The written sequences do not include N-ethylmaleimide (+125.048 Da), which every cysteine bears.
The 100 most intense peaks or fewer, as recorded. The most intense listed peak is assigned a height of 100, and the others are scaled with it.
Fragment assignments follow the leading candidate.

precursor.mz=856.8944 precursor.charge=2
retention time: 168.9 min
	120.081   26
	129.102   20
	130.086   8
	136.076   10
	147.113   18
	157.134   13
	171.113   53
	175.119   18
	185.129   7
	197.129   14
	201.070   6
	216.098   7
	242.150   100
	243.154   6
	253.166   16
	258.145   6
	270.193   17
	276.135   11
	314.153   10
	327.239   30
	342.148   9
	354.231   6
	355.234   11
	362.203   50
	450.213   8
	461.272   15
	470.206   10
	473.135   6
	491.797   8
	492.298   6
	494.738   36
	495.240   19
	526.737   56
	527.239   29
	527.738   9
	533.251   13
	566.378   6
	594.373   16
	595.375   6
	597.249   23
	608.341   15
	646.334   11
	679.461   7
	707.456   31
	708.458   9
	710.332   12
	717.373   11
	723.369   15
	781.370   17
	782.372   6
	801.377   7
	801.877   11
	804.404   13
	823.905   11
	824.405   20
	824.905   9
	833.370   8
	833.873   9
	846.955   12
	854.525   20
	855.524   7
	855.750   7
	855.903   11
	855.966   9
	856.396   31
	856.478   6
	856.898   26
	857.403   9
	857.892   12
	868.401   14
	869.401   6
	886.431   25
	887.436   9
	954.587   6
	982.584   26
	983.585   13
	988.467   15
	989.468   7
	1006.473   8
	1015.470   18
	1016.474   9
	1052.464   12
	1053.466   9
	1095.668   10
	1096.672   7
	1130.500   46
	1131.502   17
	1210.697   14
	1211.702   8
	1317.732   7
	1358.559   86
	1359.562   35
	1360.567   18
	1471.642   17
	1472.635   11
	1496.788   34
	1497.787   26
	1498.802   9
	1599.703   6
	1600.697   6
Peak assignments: F immonium = 120.081, y1-H2O = 129.102, y1-NH3 = 130.086, Y immonium = 136.076, y1 = 147.113, b2 = 171.113, b3 = 242.150, b3+i = 243.154, y2-NH3 = 258.145, a4 = 327.239, b4 = 355.234, y3 = 362.203, y4 = 461.272, int GALC = 470.206, int CDE = 473.135, y5 = 608.341, y6 = 723.369, parent²⁺ = 856.898, parent²⁺+i = 857.403, y7 = 886.431, y7+i = 887.436, y8 = 1015.470, y8+i = 1016.474, y9 = 1130.500, y9+i = 1131.502, y10 = 1358.559, y10+i = 1359.562, y10+2i = 1360.567, y11 = 1471.642, y11+i = 1472.635, y13 = 1599.703, y13+i = 1600.697
Rank 1: LGALCDEYDFVSQK
Match confidence: 99%
PTMs: only the fixed ones
Theoretical neutral mass: 1711.7763 Da
Bond coverage: 12 of 13
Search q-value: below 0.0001
Precursor neutral mass: 1711.774 Da

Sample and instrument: The sample is from Drosophila melanogaster. The sample: strain: S2R+; material: cells; genotype: control knockdown (lacZ dsRNA). The sample was digested using trypsin. Instrument: Q Exactive Plus (fragmentation by HCD).